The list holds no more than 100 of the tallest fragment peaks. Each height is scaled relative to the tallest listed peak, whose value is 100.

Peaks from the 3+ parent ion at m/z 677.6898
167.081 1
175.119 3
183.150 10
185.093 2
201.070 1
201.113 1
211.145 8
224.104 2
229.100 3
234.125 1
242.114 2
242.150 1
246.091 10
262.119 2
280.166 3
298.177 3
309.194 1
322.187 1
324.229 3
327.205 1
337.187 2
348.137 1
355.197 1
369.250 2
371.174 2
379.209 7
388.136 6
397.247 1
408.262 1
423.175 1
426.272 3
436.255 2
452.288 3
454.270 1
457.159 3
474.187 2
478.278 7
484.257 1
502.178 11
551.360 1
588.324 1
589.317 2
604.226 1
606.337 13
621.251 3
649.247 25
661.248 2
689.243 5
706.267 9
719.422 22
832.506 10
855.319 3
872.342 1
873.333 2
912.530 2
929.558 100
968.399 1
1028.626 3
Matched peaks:
m/z 175.119: y1 +R
m/z 322.187: y2 +F
m/z 379.209: y3 +G
m/z 478.278: y4 +V
m/z 606.337: y5 +Q
m/z 719.422: y6 +L
m/z 832.506: y7 +L
m/z 929.558: y8 +P
m/z 1028.626: y9 +V
m/z 388.136: b3 +C(pyrocam)IM
m/z 502.178: b4 +N
m/z 649.247: b5 +F
m/z 706.267: b6 +G
m/z 912.530: y8-NH3
m/z 689.243: b6-NH3
m/z 872.342: b8-H2O
m/z 873.333: b8-NH3
m/z 229.100: a2
m/z 474.187: a4
m/z 621.251: a5
m/z 167.081: int PS-H2O
m/z 183.150: int PL-CO
m/z 185.093: int PS
m/z 211.145: int PL
m/z 224.104: int GPS-H2O
m/z 234.125: int NF-CO
m/z 242.114: int GPS
m/z 242.150: int LQ
m/z 246.091: int MN
m/z 262.119: int NF
m/z 280.166: int PSL-H2O
m/z 298.177: int PSL
m/z 324.229: int PLL
m/z 355.197: int GPSL
m/z 397.247: int PSLV
m/z 452.288: int PLLQ
m/z 551.360: int PLLQV
Suggested sequence: C(pyrocam)IMNFGPSLVPLLQVGFR, probability 70%

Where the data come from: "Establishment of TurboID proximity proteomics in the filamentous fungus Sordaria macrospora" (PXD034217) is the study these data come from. In terms of species, the sample is from Sordaria macrospora. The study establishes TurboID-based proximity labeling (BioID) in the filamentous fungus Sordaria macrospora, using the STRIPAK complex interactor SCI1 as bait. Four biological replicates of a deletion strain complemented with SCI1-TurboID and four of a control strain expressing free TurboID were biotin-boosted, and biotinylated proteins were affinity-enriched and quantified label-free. Sample details: material: mycelium; medium: Sordaria Westergaard's medium with 50 nM biotin and 40 mg/L arginine; time: 4 days growth; treatment: biotin boost 10 µM, 30 min; extract: biotin affinity purification (Strep-Tactin). Digestion protease: trypsin. The instrument in this experiment was Q Exactive HF. Note that fragments of known charge are reported as if singly charged.